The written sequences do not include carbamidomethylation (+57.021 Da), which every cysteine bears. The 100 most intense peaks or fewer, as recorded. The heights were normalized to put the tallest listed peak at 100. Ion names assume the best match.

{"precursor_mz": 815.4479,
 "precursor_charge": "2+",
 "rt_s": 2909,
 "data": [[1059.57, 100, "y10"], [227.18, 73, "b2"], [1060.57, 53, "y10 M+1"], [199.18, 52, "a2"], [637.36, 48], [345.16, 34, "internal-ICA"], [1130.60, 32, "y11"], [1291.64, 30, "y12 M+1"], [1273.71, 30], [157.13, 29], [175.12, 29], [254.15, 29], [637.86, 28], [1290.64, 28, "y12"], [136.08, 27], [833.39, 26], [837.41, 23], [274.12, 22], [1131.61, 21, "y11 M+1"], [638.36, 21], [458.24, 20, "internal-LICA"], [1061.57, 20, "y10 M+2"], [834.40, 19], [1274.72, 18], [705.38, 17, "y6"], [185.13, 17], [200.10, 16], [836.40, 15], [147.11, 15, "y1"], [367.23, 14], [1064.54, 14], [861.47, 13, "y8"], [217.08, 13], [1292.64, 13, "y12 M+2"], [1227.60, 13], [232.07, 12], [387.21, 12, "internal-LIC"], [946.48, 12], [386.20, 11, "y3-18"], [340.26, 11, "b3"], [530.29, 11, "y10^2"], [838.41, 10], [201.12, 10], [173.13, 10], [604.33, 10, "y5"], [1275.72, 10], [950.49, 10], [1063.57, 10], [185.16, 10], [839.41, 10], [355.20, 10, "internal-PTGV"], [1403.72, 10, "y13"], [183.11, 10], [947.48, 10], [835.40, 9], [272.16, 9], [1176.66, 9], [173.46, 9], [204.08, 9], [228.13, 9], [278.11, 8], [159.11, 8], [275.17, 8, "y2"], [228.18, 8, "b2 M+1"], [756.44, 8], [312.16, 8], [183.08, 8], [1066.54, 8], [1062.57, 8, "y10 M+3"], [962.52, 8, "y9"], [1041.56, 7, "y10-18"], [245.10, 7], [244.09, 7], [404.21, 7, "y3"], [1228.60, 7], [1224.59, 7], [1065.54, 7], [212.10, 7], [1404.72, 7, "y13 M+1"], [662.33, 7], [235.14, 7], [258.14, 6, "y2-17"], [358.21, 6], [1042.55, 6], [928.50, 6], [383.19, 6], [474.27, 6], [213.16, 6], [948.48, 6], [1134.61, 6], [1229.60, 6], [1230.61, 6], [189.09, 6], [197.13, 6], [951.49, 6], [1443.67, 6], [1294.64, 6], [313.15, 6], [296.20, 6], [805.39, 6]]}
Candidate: ILICAPTGVTSIEQK (firm, 99%)
Mods: only the fixed ones; Precursor error: +0.3 ppm; Precursor neutral mass: 1628.881 Da; Residues whose order the peaks leave open: G8-V9, S11-I12

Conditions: The digest was prepared with trypsin. Run on Orbitrap Fusion, fragmented with HCD.